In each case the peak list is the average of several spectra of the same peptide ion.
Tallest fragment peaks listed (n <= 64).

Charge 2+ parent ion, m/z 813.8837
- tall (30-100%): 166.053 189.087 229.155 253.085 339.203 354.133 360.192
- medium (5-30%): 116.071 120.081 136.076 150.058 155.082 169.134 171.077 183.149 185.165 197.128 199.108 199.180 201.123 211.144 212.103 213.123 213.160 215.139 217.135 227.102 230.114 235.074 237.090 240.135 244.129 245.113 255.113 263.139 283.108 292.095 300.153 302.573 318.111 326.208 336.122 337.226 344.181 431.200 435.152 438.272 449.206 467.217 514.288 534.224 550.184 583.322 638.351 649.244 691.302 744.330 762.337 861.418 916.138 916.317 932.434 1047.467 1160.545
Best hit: VLDDTM[+15.9949]AVADILTSM[+15.9949] (prob. 0.99)
Mods: oxidation on M6 and oxidation on M15; Elemental formula: C67H115N15O27S2; Theoretical neutral mass: 1625.7528 Da; Share of listed intensity explained: 42%; Taxon: Escherichia coli
Labelled peaks:
y2 253.085
y1 166.053
y3 354.133
y2-CH4SO 189.087
b10 1047.467
a2 185.165
b7 762.337
y3-H2O 336.122
y4 467.217
y2-H2O 235.074
b11 1160.545
b2 213.160
y4-H2O 449.206
int DTM[+15.9949]A 435.152
b9 932.434
int ADI 300.153
b7-H2O 744.330
b6 691.302

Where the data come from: The biological source of the sample is Escherichia coli. MS/MS fragmentation: HCD.